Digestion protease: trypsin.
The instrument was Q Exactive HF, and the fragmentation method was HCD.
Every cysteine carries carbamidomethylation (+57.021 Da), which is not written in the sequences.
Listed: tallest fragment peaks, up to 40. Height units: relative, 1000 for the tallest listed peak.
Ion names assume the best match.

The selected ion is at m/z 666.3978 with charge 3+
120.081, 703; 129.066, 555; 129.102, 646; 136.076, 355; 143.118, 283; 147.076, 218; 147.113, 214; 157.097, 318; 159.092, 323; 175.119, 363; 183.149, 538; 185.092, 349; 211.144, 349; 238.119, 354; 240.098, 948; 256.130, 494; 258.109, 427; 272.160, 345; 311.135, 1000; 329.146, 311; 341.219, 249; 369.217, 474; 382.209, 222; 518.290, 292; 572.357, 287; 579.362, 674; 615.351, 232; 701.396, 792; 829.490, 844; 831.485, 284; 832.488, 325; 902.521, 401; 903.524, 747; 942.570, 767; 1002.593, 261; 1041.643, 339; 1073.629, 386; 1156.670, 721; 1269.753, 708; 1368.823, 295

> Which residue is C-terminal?
That is arginine (R).

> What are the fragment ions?
y1 175.119
y5 572.357
y6 701.396
y7 829.490
y8 942.570
y9 1041.643
y10 1156.670
y11 1269.753
y12 1368.823
b2 211.144
b4 369.217
b17-NH3++ 903.524
a2 183.149
a4 341.219
int PS-CO 157.097
int PS 185.092
int PSA-H2O 238.119
int PSA 256.130
int SAL 272.160
int PSALFV 615.351
imm F 120.081

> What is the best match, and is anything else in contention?
LPSALFVIDVLKENIAVR (0.99)

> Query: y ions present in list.
y1, y5, y6, y7, y8, y9, y10, y11 and y12.